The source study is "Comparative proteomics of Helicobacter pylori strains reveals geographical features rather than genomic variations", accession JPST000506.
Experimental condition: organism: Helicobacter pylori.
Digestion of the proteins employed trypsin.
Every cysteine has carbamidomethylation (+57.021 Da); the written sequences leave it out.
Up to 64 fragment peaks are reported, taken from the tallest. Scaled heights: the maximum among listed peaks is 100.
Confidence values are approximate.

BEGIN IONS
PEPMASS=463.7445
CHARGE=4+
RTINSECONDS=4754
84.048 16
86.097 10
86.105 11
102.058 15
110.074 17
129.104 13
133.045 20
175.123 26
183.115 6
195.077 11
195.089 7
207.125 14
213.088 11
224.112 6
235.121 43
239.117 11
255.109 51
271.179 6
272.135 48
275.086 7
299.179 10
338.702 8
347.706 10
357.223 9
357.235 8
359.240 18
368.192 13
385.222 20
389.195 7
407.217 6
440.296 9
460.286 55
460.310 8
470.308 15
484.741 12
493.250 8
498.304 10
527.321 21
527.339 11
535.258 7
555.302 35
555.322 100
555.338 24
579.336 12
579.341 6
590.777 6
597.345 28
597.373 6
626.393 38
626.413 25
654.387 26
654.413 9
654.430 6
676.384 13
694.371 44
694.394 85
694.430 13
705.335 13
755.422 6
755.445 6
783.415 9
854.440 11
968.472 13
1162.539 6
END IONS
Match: DRIIGVETGGCPHTAIR 99%
Modifications: only the fixed ones
Monoisotopic mass: 1850.9421 Da
Error: +3.7 ppm
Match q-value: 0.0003
From protein: Urease accessory protein UreG (ureG, Q9ZMZ7)
Organism: Helicobacter pylori
Measured neutral mass: 1850.949 Da
Annotation: [(359.240, "y3"), (460.286, "y4"), (597.345, "y5"), (299.179, "y5++"), (694.394, "y6"), (347.706, "y6++"), (854.440, "y7"), (968.472, "y9"), (484.741, "y9++"), (535.258, "y10++"), (272.135, "b2"), (385.222, "b3"), (498.304, "b4"), (555.322, "b5"), (654.387, "b6"), (271.179, "y2-NH3"), (579.336, "y5-H2O"), (676.384, "y6-H2O"), (338.702, "y6-H2O++"), (590.777, "y11-H2O++"), (255.109, "b2-NH3"), (368.192, "b3-NH3"), (357.223, "a3"), (470.308, "a4"), (207.125, "PH-CO internal"), (235.121, "PH internal"), (440.296, "RIIG internal"), (86.097, "L/I immonium"), (110.074, "H immonium")]